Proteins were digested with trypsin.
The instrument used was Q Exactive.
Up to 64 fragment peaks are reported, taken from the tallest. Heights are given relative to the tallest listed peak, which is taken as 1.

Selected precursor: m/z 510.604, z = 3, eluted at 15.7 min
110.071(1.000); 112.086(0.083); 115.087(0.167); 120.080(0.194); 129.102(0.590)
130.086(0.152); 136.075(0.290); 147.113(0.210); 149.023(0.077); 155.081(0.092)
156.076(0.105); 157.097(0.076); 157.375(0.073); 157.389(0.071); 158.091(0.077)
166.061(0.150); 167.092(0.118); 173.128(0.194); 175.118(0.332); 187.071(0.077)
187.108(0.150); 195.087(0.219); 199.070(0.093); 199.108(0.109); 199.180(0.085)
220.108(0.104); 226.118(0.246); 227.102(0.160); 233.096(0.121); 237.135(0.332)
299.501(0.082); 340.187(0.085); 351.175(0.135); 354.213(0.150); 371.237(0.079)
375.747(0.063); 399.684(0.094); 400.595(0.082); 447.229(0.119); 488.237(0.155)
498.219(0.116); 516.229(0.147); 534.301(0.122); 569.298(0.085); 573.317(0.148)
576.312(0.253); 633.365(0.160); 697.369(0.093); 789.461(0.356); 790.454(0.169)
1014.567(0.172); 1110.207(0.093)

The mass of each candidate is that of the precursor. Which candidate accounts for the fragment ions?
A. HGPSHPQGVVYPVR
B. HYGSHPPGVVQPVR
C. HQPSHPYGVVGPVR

Answer: A, HGPSHPQGVVYPVR. How many b and y ions does each candidate match? 10 for A, 2 for B and 2 for C.

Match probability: 0.99
Interpreted peaks: imm H = 110.071, imm R-NH3 = 112.086, internal GV-CO = 129.102, imm Y = 136.075, internal GP = 155.081, internal GV = 157.097, y1-NH3 = 158.091, a2 = 167.092, y1 = 175.118, b2 = 195.087, internal PQ = 226.118, y3-NH3 = 354.213, y3 = 371.237, b8(2+) = 399.684, a5 = 488.237, b5-H2O = 498.219, b5 = 516.229, y4 = 534.301, y10(2+) = 576.312, y5 = 633.365, y7 = 789.461, y9 = 1014.567